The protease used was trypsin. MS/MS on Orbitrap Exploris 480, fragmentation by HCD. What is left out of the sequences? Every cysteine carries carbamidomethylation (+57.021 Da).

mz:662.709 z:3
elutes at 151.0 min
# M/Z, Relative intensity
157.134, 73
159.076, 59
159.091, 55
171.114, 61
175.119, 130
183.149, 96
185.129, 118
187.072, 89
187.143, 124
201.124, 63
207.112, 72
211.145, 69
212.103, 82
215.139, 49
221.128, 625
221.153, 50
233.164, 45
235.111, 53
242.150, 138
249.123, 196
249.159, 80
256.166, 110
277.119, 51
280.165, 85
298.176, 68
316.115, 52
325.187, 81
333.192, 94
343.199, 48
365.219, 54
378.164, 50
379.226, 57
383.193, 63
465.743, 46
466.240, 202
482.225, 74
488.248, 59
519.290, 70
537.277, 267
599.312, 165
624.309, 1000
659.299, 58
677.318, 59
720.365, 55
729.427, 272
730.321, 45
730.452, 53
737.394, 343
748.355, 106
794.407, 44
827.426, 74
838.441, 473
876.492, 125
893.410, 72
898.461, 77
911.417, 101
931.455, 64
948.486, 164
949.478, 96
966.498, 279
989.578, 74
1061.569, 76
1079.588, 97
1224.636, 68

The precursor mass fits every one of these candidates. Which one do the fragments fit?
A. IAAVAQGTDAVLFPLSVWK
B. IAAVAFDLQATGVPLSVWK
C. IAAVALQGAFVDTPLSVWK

A
b and y ions with a match: 10 for A, 6 for B and 6 for C.

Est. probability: 99%
Peak assignments:
m/z 157.13: a2
m/z 159.09: imm. W
m/z 185.13: b2
m/z 256.17: b3
m/z 333.19: y2
m/z 365.22: y6^2+
m/z 519.29: y4
m/z 729.43: y6
m/z 827.43: b9
m/z 876.49: y7
m/z 898.46: b10
m/z 989.58: y8